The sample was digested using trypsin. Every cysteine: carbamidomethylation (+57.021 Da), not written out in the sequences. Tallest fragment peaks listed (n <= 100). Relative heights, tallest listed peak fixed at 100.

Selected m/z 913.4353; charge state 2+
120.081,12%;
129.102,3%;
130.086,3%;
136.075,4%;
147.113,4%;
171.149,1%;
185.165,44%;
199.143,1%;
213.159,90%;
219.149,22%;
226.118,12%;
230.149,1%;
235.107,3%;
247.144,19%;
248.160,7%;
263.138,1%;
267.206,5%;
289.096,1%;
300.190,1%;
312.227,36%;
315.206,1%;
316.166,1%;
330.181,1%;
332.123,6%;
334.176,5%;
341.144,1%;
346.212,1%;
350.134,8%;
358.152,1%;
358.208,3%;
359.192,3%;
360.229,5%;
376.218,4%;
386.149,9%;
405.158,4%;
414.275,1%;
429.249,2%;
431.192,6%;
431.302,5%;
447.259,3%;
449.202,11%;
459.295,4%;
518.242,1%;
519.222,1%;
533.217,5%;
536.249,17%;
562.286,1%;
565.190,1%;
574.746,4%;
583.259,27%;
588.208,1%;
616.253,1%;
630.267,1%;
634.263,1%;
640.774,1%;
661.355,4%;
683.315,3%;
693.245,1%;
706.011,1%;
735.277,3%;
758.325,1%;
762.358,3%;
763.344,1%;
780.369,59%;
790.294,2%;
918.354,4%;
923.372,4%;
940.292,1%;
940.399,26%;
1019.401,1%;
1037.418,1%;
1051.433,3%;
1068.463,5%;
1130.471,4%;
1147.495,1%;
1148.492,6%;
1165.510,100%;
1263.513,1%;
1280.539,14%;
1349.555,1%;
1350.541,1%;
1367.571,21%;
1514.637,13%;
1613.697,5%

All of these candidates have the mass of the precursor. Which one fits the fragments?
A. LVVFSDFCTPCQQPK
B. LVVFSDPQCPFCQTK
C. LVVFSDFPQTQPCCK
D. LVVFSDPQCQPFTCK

B, peptide LVVFSDPQCPFCQTK.

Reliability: 99%
Fragment annotation: 147.113: y1 | 248.160: y2 | 376.218: y3 | 536.249: y4 | 683.315: y5 | 780.369: y6 | 940.399: y7 | 1068.463: y8 | 1165.510: y9 | 583.259: y9++ | 1280.539: y10 | 640.774: y10++ | 1367.571: y11 | 1514.637: y12 | 1613.697: y13 | 213.159: b2 | 312.227: b3 | 459.295: b4 | 661.355: b6 | 129.102: y1-H2O | 130.086: y1-NH3 | 230.149: y2-H2O | 358.208: y3-H2O | 359.192: y3-NH3 | 518.242: y4-H2O | 519.222: y4-NH3 | 762.358: y6-H2O | 763.344: y6-NH3 | 923.372: y7-NH3 | 1051.433: y8-NH3 | 1147.495: y9-H2O | 1148.492: y9-NH3 | 574.746: y9-NH3++ | 1263.513: y10-NH3 | 1349.555: y11-H2O | 1350.541: y11-NH3 | 185.165: a2 | 431.302: a4 | 171.149: VV-CO internal | 199.143: VV internal | 219.149: VF-CO internal | 226.118: PQ internal | 235.107: FS internal | 247.144: VF internal | 289.096: QC internal | 316.166: VFS-H2O internal | 332.123: FSD-H2O internal | 334.176: VFS internal | 341.144: DPQ internal | 346.212: VVF internal | 350.134: FSD internal | 386.149: PQC internal | 405.158: CPF internal | 449.202: VFSD internal | 533.217: QCPF internal | 565.190: CPFC internal | 630.267: PQCPF internal | 634.263: PFCQT internal | 790.294: PQCPFC internal | 120.081: F immonium